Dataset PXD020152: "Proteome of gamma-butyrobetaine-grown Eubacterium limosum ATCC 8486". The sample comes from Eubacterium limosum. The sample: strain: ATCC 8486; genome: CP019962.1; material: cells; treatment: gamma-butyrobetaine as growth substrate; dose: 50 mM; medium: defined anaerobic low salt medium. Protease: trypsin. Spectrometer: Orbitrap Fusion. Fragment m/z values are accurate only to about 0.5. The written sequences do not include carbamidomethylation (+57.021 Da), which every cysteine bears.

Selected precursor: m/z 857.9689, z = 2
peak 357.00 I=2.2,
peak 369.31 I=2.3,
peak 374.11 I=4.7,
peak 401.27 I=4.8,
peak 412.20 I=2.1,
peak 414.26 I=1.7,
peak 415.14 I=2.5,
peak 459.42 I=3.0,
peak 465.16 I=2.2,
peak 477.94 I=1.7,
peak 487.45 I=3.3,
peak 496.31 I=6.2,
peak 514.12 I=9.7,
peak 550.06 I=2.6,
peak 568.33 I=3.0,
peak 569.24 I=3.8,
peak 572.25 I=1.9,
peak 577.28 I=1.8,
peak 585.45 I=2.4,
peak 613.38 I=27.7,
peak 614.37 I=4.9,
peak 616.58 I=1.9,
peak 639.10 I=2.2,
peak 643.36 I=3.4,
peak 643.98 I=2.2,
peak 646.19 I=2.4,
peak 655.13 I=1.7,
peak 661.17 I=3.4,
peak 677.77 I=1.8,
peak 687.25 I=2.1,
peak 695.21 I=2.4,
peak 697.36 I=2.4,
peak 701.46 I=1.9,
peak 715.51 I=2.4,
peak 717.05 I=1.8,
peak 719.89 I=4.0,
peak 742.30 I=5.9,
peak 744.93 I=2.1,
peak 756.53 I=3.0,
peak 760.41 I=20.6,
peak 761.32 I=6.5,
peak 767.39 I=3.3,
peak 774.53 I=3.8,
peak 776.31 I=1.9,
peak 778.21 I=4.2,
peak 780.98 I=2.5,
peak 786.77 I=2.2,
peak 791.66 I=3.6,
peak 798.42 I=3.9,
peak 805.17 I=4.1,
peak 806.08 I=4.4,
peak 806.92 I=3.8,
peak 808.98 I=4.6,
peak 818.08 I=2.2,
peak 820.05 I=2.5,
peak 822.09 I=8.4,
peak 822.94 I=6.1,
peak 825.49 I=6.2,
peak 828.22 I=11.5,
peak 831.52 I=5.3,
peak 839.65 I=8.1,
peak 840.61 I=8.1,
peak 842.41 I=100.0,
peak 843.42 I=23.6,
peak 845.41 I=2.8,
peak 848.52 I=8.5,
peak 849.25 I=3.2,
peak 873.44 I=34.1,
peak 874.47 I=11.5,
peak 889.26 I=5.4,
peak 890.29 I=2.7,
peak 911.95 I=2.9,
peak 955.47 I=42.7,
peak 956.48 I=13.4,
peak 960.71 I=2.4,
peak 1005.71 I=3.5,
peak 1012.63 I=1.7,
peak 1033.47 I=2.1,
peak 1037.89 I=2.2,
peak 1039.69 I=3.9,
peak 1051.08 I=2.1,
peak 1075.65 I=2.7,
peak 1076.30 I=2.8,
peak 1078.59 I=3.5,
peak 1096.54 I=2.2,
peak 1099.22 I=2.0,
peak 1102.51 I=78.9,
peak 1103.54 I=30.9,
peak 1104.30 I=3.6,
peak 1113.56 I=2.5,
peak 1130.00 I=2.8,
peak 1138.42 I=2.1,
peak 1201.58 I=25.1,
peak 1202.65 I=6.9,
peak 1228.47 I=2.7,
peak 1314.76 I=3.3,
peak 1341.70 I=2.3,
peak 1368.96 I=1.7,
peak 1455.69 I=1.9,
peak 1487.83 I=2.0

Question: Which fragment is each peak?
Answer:
| m/z | ion |
|---|---|
| 374.11 | y3 +LNK |
| 842.41 | y7 |
| 955.47 | y8 +I |
| 1102.51 | y9 +F |
| 1201.58 | y10 +V |
| 1314.76 | y11 +L |
| 514.12 | b5 |
| 613.38 | b6 +V |
| 760.41 | b7 +F |
| 873.44 | b8 +I |
| 1228.47 | b11 +PEE |
| 1341.70 | b12 +L |
| 742.30 | b7-H2O |
| 845.41 | a8 |
| 614.37 | b6 13C |
| 761.32 | b7 13C |
| 843.42 | y7 13C |
| 874.47 | b8 13C |
| 956.48 | y8 13C |
| 1103.54 | y9 13C |
| 1202.65 | y10 13C |

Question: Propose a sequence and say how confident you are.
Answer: VEGDLVFIPEELLNK [near certain, 99%]

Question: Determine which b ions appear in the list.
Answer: b5, b6, b7, b8, b11 and b12.

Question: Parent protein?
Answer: Trimethylamine methyltransferase (B2M23_02255, A0AAC9QRJ9), residues 50 to 64.

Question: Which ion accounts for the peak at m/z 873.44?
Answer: The peak at m/z 873.44 is b8: the first 8 residues (VEGDLVFI), charge 1+.

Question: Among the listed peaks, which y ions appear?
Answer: y3, y7, y8, y9, y10 and y11.